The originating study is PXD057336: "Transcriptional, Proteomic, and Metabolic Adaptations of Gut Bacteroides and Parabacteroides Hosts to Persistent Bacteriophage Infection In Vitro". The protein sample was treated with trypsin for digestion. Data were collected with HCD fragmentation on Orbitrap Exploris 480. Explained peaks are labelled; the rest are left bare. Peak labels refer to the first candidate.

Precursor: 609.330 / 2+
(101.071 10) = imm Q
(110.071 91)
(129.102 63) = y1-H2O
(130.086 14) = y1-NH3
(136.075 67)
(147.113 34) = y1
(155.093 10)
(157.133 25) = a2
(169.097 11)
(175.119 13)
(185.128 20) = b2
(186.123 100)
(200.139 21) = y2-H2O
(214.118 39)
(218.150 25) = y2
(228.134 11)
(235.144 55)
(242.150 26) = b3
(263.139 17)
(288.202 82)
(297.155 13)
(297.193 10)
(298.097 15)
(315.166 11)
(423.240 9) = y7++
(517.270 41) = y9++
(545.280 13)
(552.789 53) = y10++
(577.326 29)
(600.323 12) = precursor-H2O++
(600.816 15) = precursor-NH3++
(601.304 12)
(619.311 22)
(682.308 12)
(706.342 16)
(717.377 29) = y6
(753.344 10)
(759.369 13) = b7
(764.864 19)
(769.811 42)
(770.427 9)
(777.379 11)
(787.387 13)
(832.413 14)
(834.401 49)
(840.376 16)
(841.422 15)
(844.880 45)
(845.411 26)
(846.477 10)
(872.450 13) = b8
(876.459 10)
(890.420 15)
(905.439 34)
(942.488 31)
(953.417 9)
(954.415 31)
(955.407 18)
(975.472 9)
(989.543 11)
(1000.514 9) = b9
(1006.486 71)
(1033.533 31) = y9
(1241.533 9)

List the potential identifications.
LAGMKEELQAK (99%)
Probable co-eluting peptide: NVTAGASPM[+15.9949]DIK (2+), giving b2 214.118, b3 315.166, y5 619.311, y6 706.342, y7 777.379, y8 834.401, y9 905.439, y10 1006.486